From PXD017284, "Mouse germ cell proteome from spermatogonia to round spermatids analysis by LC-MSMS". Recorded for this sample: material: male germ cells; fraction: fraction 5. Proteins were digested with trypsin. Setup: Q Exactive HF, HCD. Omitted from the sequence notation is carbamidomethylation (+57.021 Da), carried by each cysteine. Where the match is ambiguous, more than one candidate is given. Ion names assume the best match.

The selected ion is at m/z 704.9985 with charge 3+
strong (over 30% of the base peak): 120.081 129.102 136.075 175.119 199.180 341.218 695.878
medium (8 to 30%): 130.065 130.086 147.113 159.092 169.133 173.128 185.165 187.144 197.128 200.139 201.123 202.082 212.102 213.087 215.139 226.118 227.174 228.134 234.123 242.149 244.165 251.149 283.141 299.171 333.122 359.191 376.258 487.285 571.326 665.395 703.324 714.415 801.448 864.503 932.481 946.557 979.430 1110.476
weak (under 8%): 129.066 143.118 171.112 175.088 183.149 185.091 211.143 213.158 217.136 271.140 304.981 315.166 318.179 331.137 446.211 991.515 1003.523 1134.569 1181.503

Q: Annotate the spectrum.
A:
- 120.08: F immonium
- 129.10: y1-H2O
- 130.09: y1-NH3
- 147.11: y1
- 159.09: W immonium
- 315.17: internal SNI
- 333.12: internal MSN
- 359.19: y3
- 487.29: y4
- 703.32: b5
- 714.42: y6
- 801.45: y7
- 932.48: y8
- 979.43: b7
- 1003.52: y9
- 1110.48: b8
- 1134.57: y10
- 1181.50: b9

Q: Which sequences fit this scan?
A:
* KWMEQFEMAMSNIKPDK: 99%

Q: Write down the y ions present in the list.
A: y1, y3, y4, y6, y7, y8, y9 and y10.

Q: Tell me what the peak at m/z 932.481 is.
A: Peak m/z 932.481 -> y8: the last 8 residues (MSNIKPDK), charge 1+.

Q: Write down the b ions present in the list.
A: b5, b7, b8 and b9.

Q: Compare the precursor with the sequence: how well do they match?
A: Since the calculated m/z is 705.0020, the error works out to -5.0 ppm.